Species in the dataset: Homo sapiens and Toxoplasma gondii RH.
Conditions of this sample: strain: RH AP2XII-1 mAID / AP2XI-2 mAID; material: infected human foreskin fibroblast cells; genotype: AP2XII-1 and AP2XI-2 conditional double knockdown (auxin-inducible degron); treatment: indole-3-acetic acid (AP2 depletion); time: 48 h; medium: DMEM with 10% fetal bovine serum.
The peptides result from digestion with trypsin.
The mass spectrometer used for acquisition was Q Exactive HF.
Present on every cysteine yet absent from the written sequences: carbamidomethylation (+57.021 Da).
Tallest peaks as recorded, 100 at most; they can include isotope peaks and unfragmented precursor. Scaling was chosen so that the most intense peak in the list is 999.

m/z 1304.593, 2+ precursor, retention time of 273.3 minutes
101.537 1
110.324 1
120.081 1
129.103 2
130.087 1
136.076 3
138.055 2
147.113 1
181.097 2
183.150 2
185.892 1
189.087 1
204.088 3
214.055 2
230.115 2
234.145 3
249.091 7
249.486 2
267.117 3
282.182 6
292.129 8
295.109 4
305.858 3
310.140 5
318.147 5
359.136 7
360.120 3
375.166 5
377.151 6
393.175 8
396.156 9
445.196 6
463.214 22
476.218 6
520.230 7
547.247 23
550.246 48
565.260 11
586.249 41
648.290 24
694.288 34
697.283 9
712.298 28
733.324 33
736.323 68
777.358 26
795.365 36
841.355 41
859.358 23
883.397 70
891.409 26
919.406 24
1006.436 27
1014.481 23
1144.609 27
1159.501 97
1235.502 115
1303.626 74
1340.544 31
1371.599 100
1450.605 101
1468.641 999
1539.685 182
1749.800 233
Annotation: 1468.641 = y_13, 1749.800 = y_16, 1539.685 = y_14, 1450.605 = y_13-H2O, 1371.599 = y_12, 1159.501 = y_10, 883.397 = y_8, 736.323 = y_7, 550.246 = y_6, 841.355 = b_7-H2O, 586.249 = int(PPDFE), 795.365 = b_7-CH4SO, 694.288 = b_6-H2O, 712.298 = b_6, 547.247 = b_5-H2O, 859.358 = b_7, 463.214 = y_5, 565.260 = b_5, 396.156 = int(TM[+15.9949]F), 292.129 = int(YQ), 393.175 = int(TYQ), 359.136 = int(QTM[+15.9949]-H2O), 249.091 = int(TM[+15.9949]), 377.151 = int(QTM[+15.9949]), 282.182 = int(PIA), 445.196 = y_5-H2O, 375.166 = int(TYQ-H2O), 318.147 = b_3-H2O, 310.140 = int(PPD), 295.109 = int(M[+15.9949]F), 267.117 = int(M[+15.9949]F-CO), 136.076 = imm(Y), 234.145 = y_2, 230.115 = int(QT), 129.103 = y_1-H2O, 120.081 = imm(F), 147.113 = y_1, 130.087 = y_1-NH3
Sequence: ATYQTM[+15.9949]FPIAPPDFEFWSGGDSK
Reliability: 99%
Mods: oxidation on M6 | Formula: C121H166N26O37S | Explained intensity: 83% | Species: Toxoplasma gondii | Order not fixed by the main ion series: A1-T5, P8-I9, P12-D13, F14-E15, G19-D21